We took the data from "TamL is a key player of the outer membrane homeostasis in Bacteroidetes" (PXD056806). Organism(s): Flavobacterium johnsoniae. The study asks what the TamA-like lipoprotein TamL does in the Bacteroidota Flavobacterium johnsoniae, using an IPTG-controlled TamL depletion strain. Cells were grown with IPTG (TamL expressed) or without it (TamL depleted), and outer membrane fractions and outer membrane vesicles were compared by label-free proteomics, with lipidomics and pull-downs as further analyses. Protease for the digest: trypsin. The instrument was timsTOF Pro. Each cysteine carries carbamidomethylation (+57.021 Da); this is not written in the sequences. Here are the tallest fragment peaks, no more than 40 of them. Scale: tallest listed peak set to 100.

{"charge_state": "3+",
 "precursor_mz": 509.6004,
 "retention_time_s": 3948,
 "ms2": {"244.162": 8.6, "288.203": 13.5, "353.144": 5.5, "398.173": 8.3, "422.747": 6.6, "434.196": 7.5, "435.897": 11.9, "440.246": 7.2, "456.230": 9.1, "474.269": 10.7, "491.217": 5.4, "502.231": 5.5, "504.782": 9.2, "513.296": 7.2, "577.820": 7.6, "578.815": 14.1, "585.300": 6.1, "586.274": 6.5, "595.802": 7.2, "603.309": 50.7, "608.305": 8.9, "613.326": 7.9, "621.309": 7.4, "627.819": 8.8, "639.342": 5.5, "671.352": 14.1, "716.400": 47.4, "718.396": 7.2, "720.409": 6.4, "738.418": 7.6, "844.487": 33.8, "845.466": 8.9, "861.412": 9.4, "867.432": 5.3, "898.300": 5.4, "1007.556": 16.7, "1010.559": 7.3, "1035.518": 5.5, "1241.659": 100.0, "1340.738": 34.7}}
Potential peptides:
1) DAVSFYKIEGELR: 0.99
Elemental formula: C69H107N17O22 | Monoisotopic mass: 1525.7777 Da | Error: +1.1 ppm | Matched intensity: 64% | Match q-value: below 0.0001 | Protein: Small ribosomal subunit protein uS13 (rpsM, A5FN18) | Taxon: Flavobacterium johnsoniae | Residues whose order the peaks leave open: D1-A2, G10-E11, L12-R13
Ion assignments: 1241.66 -> y10+ | 603.31 -> y5+ | 716.40 -> y6+ | 1340.74 -> y11+ | 844.49 -> y7+ | 1007.56 -> y8+ | 288.20 -> y2+ | 474.27 -> y4+ | 398.17 -> int(SFY) | 577.82 -> y9++ | 422.75 -> y7++ | 586.27 -> y5-NH3+ | 585.30 -> y5-H2O+ | 502.23 -> b5-H2O+ | 1035.52 -> b9-H2O+